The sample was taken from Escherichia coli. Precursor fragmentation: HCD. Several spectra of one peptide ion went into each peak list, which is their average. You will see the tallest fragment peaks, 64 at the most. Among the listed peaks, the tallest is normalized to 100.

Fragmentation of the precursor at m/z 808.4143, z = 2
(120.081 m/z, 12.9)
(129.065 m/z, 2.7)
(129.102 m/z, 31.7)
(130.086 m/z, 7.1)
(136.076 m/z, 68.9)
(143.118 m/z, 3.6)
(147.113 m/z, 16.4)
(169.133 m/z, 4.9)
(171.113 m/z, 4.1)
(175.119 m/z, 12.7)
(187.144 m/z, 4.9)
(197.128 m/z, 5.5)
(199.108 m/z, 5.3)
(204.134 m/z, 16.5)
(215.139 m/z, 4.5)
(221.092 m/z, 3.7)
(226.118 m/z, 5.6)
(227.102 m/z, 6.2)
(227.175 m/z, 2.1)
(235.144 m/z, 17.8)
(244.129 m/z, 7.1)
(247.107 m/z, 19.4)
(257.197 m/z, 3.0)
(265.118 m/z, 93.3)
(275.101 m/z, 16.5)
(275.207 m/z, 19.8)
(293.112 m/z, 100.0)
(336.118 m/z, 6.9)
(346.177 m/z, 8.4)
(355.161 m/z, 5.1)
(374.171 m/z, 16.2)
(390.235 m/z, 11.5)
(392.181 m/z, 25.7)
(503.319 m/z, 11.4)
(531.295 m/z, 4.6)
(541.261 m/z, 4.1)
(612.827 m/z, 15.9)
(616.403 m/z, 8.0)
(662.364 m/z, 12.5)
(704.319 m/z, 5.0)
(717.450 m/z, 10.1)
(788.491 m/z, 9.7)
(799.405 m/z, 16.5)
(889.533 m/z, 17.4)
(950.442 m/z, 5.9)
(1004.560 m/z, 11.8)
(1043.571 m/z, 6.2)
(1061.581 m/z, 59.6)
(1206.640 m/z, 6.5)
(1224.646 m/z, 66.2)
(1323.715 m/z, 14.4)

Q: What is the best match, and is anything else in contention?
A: EYVYGDTATLLDKK
Match probability: 99%
Close rivals: none in contention

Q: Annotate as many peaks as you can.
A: y1 +K 147.113; y2 +K 275.207; y3 +D 390.235; y4 +L 503.319; y5 +L 616.403; y6 +T 717.450; y7 +A 788.491; y8 +T 889.533; y9 +D 1004.560; y10 +G 1061.581; y10 2+ 531.295; y11 +Y 1224.646; y11 2+ 612.827; y12 +V 1323.715; y12 2+ 662.364; b2 +EY 293.112; b3 +V 392.181; y1-H2O 129.102; y1-NH3 130.086; y2-H2O 257.197; y10-H2O 1043.571; y11-H2O 1206.640; b2-H2O 275.101; b3-H2O 374.171; a2 265.118; precursor-H2O 2+ 799.405; TL-CO internal 187.144; TL-H2O internal 197.128; TL internal 215.139; YG internal 221.092; LL internal 227.175; DK internal 244.129; YGD internal 336.118; immonium Y 136.076

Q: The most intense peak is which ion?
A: The ion b2 accounts for m/z 293.112: the first 2 residues (EY), charge 1+.

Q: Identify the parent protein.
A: Anaerobic C4-dicarboxylate transporter DcuB (dcuB, P0ABN9), residues 217 to 230.